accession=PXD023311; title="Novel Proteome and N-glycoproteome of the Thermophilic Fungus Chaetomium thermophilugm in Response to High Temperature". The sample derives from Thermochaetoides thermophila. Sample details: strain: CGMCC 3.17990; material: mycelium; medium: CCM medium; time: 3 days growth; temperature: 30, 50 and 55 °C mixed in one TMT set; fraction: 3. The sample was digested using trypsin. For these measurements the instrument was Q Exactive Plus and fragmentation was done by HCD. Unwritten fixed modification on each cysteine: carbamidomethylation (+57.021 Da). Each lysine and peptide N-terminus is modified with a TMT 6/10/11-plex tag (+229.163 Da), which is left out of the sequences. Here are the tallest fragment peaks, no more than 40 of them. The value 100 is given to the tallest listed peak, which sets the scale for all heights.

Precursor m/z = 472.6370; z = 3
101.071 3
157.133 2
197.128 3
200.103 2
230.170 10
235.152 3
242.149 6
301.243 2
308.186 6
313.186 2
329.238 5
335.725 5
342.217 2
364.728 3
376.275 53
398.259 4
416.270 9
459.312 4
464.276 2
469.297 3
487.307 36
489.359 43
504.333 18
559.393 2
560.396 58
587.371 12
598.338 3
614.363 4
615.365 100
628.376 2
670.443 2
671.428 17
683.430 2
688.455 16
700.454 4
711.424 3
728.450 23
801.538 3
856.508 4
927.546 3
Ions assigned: 101.071 (imm(Q)); 200.103 (internal-AQ); 230.170 (whole tag); 242.149 (internal-QL); 301.243 (a1); 313.186 (internal-AQL); 329.238 (b1); 376.275 (y1); 398.259 (b2-H2O); 416.270 (b2); 459.312 (a3); 469.297 (b3-H2O); 487.307 (b3); 489.359 (y2); 560.396 (y3); 587.371 (a4); 598.338 (b4-NH3); 615.365 (b4); 670.443 (y4-H2O); 671.428 (y4-NH3); 688.455 (y4); 700.454 (a5); 711.424 (b5-NH3); 728.450 (b5); 801.538 (y5); 856.508 (b6); 927.546 (b7)
Interpretation: VSAQLQAIK
Estimated probability: 0.99
Explained intensity: 89%
Backbone bonds with an ion: 8 of 8
From protein: Valine--tRNA ligase, mitochondrial (CTHT_0011860, G0S102)
Protein positions: 909-917
Residues the ladder does not order: none